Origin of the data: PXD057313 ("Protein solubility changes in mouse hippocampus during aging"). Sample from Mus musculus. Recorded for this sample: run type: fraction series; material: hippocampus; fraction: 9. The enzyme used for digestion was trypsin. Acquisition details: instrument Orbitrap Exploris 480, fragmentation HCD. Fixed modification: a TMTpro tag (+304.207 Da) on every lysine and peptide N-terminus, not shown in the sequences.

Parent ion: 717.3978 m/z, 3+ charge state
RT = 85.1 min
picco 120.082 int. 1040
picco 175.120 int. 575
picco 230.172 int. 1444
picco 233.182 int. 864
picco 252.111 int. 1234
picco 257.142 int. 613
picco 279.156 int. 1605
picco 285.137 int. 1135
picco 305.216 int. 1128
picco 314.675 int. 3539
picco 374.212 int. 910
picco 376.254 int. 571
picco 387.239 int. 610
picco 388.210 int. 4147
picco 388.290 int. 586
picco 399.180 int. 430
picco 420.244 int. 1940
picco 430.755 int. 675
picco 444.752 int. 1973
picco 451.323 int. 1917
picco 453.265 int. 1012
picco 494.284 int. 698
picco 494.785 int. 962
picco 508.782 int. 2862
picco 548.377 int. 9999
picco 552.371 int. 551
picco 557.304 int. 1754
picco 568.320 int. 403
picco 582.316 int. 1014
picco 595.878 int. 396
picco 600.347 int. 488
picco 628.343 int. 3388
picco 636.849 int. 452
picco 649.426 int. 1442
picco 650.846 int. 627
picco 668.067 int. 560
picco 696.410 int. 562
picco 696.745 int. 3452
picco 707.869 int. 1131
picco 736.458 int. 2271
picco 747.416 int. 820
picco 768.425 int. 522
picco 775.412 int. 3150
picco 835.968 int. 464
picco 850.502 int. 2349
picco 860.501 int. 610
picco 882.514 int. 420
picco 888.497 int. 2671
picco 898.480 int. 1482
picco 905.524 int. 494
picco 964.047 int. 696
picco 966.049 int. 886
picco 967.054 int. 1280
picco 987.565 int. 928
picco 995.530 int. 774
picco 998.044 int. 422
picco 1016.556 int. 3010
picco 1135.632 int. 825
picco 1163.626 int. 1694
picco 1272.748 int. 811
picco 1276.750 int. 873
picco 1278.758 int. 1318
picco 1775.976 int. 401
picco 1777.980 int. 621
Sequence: DHAFLQFHNSTPK - high, 99%
PTMs: only the fixed ones | Precursor mass error: +7.0 ppm | Bonds covered: 12 of 12 | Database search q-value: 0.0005 | Species: Mus musculus | Precursor neutral mass: 2149.172 Da
Marked peaks:
| m/z | ion |
|---|---|
| 451.323 | y1 +K |
| 548.377 | y2 +P |
| 649.426 | y3 +T |
| 736.458 | y4 +S |
| 850.502 | y5 +N |
| 987.565 | y6 +H |
| 494.284 | y6²⁺ |
| 420.244 | b1 +D |
| 557.304 | b2 +H |
| 279.156 | b2²⁺ |
| 628.343 | b3 +A |
| 314.675 | b3²⁺ |
| 775.412 | b4 +F |
| 388.210 | b4²⁺ |
| 888.497 | b5 +L |
| 444.752 | b5²⁺ |
| 1016.556 | b6 +Q |
| 508.782 | b6²⁺ |
| 1163.626 | b7 +F |
| 582.316 | b7²⁺ |
| 650.846 | b8²⁺ +H |
| 707.869 | b9²⁺ +N |
| 600.347 | a3 |
| 747.416 | a4 |
| 860.501 | a5 |
| 1135.632 | a7 |
| 252.111 | internal HN |
| 257.142 | internal FH-CO |
| 285.137 | internal FH |
| 399.180 | internal FHN |
| 120.082 | imm(F) |
| 305.216 | whole tag |